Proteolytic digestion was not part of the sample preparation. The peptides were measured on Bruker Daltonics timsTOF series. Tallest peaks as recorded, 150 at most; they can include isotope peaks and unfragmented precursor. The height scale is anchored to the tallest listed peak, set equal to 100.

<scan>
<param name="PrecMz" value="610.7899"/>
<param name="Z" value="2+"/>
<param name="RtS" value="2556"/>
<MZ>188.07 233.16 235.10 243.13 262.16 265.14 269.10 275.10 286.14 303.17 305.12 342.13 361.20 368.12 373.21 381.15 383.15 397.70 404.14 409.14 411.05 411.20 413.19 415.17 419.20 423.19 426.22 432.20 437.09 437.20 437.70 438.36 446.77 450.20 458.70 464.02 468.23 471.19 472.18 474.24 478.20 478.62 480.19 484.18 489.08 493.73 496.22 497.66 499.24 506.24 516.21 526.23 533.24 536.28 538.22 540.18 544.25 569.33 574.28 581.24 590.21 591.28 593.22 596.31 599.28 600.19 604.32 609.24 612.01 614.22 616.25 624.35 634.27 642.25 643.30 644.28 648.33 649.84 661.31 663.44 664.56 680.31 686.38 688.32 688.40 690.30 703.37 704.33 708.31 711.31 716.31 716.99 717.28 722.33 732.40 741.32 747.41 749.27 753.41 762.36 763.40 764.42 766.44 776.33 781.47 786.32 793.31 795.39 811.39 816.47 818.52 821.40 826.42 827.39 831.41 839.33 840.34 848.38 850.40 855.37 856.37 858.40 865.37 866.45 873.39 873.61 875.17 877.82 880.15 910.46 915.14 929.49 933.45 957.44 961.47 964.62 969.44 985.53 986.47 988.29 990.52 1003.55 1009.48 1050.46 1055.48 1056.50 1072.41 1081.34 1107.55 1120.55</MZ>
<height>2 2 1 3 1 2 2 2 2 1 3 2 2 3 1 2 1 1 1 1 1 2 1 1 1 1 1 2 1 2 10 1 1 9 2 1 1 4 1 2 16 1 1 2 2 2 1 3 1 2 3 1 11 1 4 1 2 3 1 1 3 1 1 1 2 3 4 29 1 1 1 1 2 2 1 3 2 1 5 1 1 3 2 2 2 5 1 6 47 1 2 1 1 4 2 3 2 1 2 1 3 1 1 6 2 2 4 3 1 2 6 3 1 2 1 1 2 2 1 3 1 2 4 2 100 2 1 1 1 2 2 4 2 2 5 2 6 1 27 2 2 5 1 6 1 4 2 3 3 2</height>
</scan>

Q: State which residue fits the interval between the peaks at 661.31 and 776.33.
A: The gap amounts to 115.02; the matching residue is aspartate (D) at residue mass 115.03.

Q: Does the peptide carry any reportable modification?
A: No reportable modification.

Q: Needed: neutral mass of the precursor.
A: The calculation (m/z − 1.00728) × 2 returns 1219.565 Da.

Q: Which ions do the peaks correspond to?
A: 533.24 y4, 661.31 y5, 776.33 y6, 873.39 y7, 437.20 y7^2, 986.47 y8, 493.73 y8^2, 235.10 b2, 688.32 b6, 413.19 b7^2, 1055.48 b9, 644.28 y5-NH3, 855.37 y7-H2O, 969.44 y8-NH3, 381.15 internal DQH, 478.20 internal PDQH, 496.22 internal QHMV, 609.24 internal PDQHM, 708.31 internal PDQHMV, 856.37 y7-H2O 13C

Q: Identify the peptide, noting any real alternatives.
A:
  SFIPDQHMVF (confident)

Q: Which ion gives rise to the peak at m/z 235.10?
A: mz=235.10; ion=b2; description=the first 2 residues (SF), charge 1+

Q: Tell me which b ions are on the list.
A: b2, b6, b7 and b9.

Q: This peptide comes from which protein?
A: Autophagy-related protein 9A (ATG9A, Q7Z3C6), residues 423 to 432.

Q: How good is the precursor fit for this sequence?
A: That is an error of -3.5 ppm, since the calculated m/z is 610.7921.